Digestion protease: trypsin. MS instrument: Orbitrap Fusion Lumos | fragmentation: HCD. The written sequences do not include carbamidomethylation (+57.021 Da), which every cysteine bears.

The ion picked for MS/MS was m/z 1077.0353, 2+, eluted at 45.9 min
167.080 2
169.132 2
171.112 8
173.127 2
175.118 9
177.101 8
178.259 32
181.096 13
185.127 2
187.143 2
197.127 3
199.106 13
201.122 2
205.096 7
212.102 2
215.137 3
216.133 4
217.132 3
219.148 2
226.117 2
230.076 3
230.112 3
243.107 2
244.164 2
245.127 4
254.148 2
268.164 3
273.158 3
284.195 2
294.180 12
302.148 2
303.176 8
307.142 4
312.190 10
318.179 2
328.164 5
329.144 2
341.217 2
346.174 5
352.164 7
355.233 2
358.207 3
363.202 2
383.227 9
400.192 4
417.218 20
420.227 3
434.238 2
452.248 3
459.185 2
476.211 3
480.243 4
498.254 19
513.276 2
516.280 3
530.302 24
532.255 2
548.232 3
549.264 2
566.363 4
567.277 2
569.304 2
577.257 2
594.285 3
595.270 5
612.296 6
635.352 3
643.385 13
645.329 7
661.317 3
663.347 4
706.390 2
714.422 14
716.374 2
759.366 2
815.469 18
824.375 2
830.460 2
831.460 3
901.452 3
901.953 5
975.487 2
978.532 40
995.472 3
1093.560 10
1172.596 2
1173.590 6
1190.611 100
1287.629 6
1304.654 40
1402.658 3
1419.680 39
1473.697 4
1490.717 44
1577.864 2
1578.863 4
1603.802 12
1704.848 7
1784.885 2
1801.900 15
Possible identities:
#1 GFFPTLADNPDYTAIINQR (99%)
Modifications: none; Theoretical neutral mass: 2152.0589 Da; Precursor mass error: -1.3 ppm; Cleavages seen: 17 of 18; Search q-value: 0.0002; Precursor neutral mass: 2152.056 Da
Peak identities: 175.118: y1, 303.176: y2, 417.218: y3, 530.302: y4, 643.385: y5, 714.422: y6, 815.469: y7, 978.532: y8, 1093.560: y9, 1190.611: y10, 1304.654: y11, 1419.680: y12, 1490.717: y13, 1603.802: y14, 1704.848: y15, 1801.900: y16, 901.452: y16(2+), 205.096: b2, 352.164: b3, 663.347: b6, 400.192: y3-NH3, 513.276: y4-NH3, 1172.596: y10-H2O, 1173.590: y10-NH3, 1287.629: y11-NH3, 1402.658: y12-NH3, 1473.697: y13-NH3, 1784.885: y16-NH3, 532.255: b5-H2O, 716.374: b7-H2O, 177.101: a2, 635.352: a6, 171.112: int(PT-CO), 181.096: int(PT-H2O), 185.127: int(LA), 187.143: int(TL-CO), 197.127: int(TL-H2O), 199.106: int(PT), 212.102: int(NP), 215.137: int(TL), 217.132: int(FP-CO), 230.076: int(DN), 243.107: int(NQ), 245.127: int(FP), 294.180: int(PTL-H2O), 312.190: int(PTL), 328.164: int(FPT-H2O), 341.217: int(IIN), 346.174: int(FPT), 383.227: int(PTLA), 498.254: int(PTLAD), 548.232: int(PDYTA), 612.296: int(PTLADN), 661.317: int(PDYTAI), 901.953: y16(2+) M+1